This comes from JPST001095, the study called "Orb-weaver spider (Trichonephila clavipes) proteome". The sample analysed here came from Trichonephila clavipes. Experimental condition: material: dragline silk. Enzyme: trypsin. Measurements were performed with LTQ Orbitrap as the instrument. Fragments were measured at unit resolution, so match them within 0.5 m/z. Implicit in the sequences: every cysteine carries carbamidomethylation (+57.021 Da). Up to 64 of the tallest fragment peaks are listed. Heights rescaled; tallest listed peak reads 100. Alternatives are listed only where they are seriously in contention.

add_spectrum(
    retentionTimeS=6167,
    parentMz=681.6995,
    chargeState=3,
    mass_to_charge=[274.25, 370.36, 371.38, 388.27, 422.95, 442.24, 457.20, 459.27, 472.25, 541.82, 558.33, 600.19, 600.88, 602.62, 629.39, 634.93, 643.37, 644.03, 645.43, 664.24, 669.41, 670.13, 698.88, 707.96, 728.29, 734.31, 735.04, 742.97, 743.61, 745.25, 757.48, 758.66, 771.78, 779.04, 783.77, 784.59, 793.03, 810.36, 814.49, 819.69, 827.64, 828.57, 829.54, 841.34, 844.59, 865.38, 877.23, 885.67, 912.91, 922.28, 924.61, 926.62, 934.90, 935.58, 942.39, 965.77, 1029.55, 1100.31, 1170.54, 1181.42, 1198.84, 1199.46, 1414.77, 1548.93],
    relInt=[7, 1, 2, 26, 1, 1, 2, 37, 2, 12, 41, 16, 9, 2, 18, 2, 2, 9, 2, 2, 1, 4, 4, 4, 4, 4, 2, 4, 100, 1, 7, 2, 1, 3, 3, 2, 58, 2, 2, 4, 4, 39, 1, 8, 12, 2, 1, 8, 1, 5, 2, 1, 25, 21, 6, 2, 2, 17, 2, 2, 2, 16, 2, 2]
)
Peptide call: ISGGPTSQITSAVSQAVANVR, 99%
Modifications: none
Formula: C85H147N27O31
Intensity explained: 84%
Backbone bonds with an ion: 15 of 20
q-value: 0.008
Protein: Aciniform spidroin 1A variant 1 (AcSp1A1, A0A8X6WHC4)
Peak identities:
m/z 274.25: y2
m/z 388.27: y3
m/z 459.27: y4
m/z 558.33: y5
m/z 629.39: y6
m/z 757.48: y7
m/z 844.59: y8
m/z 865.38: y17++
m/z 922.28: y19++
m/z 728.29: b8
m/z 841.34: b9
m/z 942.39: b10
m/z 1029.55: b11
m/z 1100.31: b12
m/z 1199.46: b13
m/z 644.03: b14++
m/z 1414.77: b15
m/z 707.96: b15++
m/z 743.61: b16++
m/z 793.03: b17++
m/z 828.57: b18++
m/z 885.67: b19++
m/z 934.90: b20++
m/z 541.82: b12-H2O++
m/z 634.93: b14-H2O++
m/z 698.88: b15-H2O++
m/z 734.31: b16-H2O++
m/z 819.69: b18-H2O++
m/z 600.19: b7 or b13++
m/z 758.66: y7 isotope